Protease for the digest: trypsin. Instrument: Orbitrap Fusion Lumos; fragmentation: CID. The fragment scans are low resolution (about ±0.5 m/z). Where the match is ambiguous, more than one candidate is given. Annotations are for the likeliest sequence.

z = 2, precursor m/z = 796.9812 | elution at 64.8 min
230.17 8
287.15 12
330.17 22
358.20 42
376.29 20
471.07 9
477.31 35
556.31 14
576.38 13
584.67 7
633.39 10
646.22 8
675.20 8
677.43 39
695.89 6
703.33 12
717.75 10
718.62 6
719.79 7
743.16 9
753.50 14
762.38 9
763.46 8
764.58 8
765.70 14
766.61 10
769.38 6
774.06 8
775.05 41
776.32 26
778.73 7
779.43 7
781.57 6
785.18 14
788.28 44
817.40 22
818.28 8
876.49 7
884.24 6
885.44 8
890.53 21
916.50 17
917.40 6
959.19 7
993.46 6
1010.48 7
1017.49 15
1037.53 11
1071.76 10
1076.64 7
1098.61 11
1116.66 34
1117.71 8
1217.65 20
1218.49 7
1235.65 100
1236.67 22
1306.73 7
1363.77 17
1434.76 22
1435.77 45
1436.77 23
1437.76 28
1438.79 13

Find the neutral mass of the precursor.
The value is 1591.948 Da, the product of (m/z − 1.00728) and 2.

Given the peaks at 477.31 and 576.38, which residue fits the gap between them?
It works out to 99.07, which fits valine (V) (residue mass 99.07).

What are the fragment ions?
{"y1+ +K[TMT6plex]": 376.29, "y2+ +T": 477.31, "y3+ +V": 576.38, "y4+ +T": 677.43, "y6+ +NV": 890.53, "y7+ +F": 1037.53, "y9+ +PT": 1235.65, "y10+ +A": 1306.73, "b1+ +[TMT6plex]-G": 287.15, "b2+ +A": 358.20, "b4+ +PT": 556.31, "b5+ +F": 703.33, "b6+ +N": 817.40, "b7+ +V": 916.50, "b8+ +T": 1017.49, "b9+ +V": 1116.66, "b10+ +T": 1217.65, "b9-H2O+": 1098.61, "a2+": 330.17, "precursor-H2O++": 788.28, "b6+ M+1": 818.28, "b7+ M+1": 917.40, "b9+ M+1": 1117.71, "b10+ M+1": 1218.49, "y9+ M+1": 1236.67}

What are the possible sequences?
[TMT6plex]-GAPTFNVTVTK[TMT6plex]
Est. probability: 99%

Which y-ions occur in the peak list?
y1, y2, y3, y4, y6, y7, y9 and y10.

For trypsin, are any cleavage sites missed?
It has none.

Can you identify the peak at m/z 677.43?
Assignment for m/z 677.43: y4+, i.e. the last 4 residues (TVTK), charge 1+.

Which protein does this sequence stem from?
Profilin-1 (PFN1, P07737), residues 95 to 105.